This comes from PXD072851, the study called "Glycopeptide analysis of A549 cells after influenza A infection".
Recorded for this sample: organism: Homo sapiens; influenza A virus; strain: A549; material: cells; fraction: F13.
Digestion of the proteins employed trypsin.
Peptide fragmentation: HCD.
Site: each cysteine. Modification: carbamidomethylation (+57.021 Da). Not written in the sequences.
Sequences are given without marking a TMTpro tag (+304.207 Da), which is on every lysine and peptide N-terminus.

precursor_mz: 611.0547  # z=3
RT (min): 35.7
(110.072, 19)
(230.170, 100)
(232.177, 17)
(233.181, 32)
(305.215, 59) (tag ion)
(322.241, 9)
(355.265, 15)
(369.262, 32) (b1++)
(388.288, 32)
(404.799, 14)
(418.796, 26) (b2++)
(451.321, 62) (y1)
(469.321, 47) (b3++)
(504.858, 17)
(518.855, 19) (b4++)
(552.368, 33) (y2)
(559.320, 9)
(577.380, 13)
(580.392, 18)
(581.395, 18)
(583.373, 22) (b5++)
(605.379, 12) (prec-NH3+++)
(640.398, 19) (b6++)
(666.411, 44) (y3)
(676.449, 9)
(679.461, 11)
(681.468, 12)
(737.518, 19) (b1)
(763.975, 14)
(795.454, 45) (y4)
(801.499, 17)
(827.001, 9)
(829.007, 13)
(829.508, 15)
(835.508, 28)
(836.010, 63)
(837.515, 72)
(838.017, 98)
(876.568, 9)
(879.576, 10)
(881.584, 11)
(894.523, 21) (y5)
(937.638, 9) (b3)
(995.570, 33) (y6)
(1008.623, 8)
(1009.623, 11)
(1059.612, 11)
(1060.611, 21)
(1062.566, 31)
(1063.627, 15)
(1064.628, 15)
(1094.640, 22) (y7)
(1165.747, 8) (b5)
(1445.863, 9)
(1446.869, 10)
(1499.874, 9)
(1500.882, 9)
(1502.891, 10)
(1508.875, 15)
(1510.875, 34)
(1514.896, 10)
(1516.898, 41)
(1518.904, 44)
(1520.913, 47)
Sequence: KVTVENTK, probability 99%
Precursor mass error: +1.4 ppm; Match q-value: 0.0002; Protein's organism: Homo sapiens; Precursor neutral mass: 1830.142 Da